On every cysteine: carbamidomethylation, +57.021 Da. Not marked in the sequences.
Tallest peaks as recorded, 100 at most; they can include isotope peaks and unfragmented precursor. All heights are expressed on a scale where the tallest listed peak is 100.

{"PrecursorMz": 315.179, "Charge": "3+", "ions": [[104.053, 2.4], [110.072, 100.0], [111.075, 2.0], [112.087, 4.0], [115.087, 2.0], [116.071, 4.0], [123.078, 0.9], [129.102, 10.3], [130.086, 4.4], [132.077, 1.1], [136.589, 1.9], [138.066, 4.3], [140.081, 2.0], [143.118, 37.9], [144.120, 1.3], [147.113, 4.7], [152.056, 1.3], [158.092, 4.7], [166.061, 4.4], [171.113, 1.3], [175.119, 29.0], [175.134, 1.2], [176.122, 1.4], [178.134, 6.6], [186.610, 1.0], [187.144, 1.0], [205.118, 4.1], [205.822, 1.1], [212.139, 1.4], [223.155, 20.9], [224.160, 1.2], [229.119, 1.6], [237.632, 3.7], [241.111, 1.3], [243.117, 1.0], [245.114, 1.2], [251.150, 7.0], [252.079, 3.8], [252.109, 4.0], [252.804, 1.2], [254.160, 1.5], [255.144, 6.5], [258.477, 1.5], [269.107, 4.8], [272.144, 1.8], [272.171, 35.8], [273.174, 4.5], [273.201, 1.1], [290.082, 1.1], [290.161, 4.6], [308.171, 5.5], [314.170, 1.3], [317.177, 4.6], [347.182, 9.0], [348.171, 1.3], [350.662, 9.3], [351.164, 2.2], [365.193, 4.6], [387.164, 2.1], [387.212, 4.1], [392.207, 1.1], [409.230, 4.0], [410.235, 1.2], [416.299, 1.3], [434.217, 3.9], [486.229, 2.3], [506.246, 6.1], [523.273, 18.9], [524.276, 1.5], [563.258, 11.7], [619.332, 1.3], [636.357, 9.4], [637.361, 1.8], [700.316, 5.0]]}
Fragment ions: y1 = 175.119, y2 = 272.171, y2^2 = 136.589, y3 = 409.230, y3^2 = 205.118, y4 = 523.273, y5 = 636.357, y6^2 = 387.212, y6^3 = 258.477, b2 = 171.113, b3 = 308.171, y1-NH3 = 158.092, y2-H2O = 254.160, y2-NH3 = 255.144, y3-NH3 = 392.207, y4-NH3 = 506.246, y5-NH3 = 619.332, b3-H2O = 290.161, a2 = 143.118, int. IH-CO = 223.155, int. IH = 251.150, int. NH = 252.109, int. HIN = 365.193, immonium H = 110.072, immonium R-NH3 = 112.087, immonium H 13C = 111.075, a2 13C = 144.120, y1 13C = 176.122, int. IH-CO 13C = 224.160, y2 13C = 273.174, y3 13C = 410.235, y4 13C = 524.276, y5 13C = 637.361
Candidate sequences:
1. GIHINHPR, probability 99%
Molecular formula: C41H66N16O10
Monoisotopic mass: 942.5148 Da
Backbone bonds with an ion: 6 of 7
Taxon: Neurospora crassa
Observed mass: 942.515 Da
Order not shown by the fragments: G1-I2

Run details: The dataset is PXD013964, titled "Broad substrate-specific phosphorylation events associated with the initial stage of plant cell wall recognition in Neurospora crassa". organism=Neurospora crassa. Experimental condition: strain: FGSC 2489; genotype: wild type; medium: Vogel's salts, pre-grown on 2% sucrose; treatment: glucomannodextrins; dose: 2 mM; time: 2 minute. The protease here was trypsin. MS instrument: Q Exactive.